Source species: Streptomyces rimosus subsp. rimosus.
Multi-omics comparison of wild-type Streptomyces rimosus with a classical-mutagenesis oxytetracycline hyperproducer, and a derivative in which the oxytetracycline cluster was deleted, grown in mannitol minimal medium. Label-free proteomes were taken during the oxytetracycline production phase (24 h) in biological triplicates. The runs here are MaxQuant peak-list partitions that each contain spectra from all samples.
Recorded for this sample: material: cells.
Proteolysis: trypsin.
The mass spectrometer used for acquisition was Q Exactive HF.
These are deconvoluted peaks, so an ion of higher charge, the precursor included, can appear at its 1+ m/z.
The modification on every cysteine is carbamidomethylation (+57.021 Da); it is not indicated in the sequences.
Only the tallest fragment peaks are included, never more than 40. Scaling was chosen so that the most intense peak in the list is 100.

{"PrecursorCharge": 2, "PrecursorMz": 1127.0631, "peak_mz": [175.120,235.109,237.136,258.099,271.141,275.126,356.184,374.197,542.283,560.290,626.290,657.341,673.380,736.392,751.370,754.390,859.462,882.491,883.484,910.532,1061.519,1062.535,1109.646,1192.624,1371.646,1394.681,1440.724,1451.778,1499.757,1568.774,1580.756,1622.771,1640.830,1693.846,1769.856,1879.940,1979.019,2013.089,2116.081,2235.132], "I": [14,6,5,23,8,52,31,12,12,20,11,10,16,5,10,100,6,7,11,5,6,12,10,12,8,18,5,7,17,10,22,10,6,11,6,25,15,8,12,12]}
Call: HHVSVLWSDYFKPPHFEK
Certainty: 99%
PTMs: none; Molecular formula: C109H149N27O26; Calculated mass: 2252.1167 Da; Mass error: -2.2 ppm; Backbone bonds with an ion: 11 of 17; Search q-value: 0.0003; Protein match: Superoxide dismutase, Ni (sodN, A0ABY3YYF7); Position in protein: 67-84; Species: Streptomyces rimosus; Neutral mass: 2252.112 Da; Stretches of unproven order: S4-V5, S8-D9, Y10-F11, H15-K18
Marked peaks: 237.136 -> internal-HV, 275.126 -> b(2), 356.184 -> b(3)-18, 374.197 -> b(3), 542.283 -> b(5)-18, 560.290 -> b(5), 657.341 -> y(5), 673.380 -> b(6), 754.390 -> y(6), 859.462 -> b(7), 882.491 -> y(7), 1061.519 -> b(9), 1192.624 -> y(9), 1371.646 -> b(11), 1394.681 -> y(11), 1499.757 -> b(12), 1580.756 -> y(12), 1693.846 -> b(14), 1879.940 -> y(15), 1979.019 -> y(16), 2116.081 -> y(17)